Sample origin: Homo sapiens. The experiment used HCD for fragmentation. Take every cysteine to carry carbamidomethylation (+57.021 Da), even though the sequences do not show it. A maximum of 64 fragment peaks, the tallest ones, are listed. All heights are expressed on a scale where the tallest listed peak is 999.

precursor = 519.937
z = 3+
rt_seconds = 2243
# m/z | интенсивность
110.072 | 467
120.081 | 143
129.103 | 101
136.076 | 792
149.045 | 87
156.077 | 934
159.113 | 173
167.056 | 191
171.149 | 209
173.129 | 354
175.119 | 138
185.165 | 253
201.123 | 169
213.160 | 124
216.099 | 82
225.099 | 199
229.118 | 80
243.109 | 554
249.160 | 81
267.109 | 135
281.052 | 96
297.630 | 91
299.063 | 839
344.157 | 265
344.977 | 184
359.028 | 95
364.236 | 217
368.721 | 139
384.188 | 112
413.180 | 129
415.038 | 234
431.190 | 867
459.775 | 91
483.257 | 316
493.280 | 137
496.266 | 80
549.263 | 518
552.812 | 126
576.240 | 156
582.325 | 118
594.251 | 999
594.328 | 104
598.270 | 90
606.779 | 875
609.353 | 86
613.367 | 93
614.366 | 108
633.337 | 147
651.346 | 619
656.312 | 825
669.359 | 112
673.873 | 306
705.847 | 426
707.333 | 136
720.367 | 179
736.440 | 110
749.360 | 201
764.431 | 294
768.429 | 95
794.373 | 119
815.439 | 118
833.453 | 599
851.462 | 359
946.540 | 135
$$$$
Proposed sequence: LLHQ[Deamidated]TGLSLYSTSH - very strong
PTMs: deamidation on Q4
Elemental formula: C69H108N18O23
Calculated mass: 1556.7835 Da
Intensity explained: 53%
From protein: Ethylmalonyl-CoA decarboxylase (ECHDC1, Q9NTX5)
Order not shown by the fragments: L1-H3
Assignments: 110.072 immonium H | 136.076 immonium Y | 156.077 y1 | 173.129 internal LS-CO | 201.123 internal LS | 216.099 y4 2+ | 225.099 y2-H2O | 243.109 y2 | 267.109 internal HQ[Deamidated] | 297.630 y5 2+ | 344.157 y3 | 364.236 b3 | 413.180 y4-H2O | 431.190 y4 | 493.280 b4 | 576.240 y5-H2O | 594.251 y5 | 594.328 b5 | 633.337 b6-H2O | 651.346 b6 | 707.333 y6 | 736.440 a7 | 764.431 b7 | 794.373 y7 | 833.453 b8-H2O | 851.462 b8 | 946.540 b9-H2O